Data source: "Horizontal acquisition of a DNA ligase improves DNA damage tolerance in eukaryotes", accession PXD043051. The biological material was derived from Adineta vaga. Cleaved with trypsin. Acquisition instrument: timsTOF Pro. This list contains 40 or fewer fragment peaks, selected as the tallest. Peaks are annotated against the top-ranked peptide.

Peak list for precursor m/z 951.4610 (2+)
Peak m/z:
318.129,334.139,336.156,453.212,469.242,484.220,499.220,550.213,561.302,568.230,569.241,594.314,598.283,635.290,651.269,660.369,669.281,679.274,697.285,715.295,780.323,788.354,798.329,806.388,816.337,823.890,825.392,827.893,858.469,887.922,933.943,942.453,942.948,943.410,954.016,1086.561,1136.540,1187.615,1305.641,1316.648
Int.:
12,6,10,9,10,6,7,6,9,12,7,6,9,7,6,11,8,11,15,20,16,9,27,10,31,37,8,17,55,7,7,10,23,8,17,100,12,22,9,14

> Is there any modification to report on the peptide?
Modifications to report: none.

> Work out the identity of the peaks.
  561.302 y_5
  660.369 y_6 +V
  858.469 y_8 +PT
  1086.561 y_10 +PM
  1187.615 y_11 +T
  594.314 y_11^2
  1316.648 y_12 +E
  336.156 b_3 +TFS
  499.220 b_4 +Y
  715.295 b_6 +SE
  816.337 b_7 +T
  697.285 b_6-H2O
  798.329 b_7-H2O
  942.453 precursor-H2O^2
  942.948 precursor-NH3^2
  318.129 SET internal

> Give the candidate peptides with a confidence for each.
TFSYSETPMPTVDVATR (confidence 0.90)

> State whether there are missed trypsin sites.
Missed sites: 0.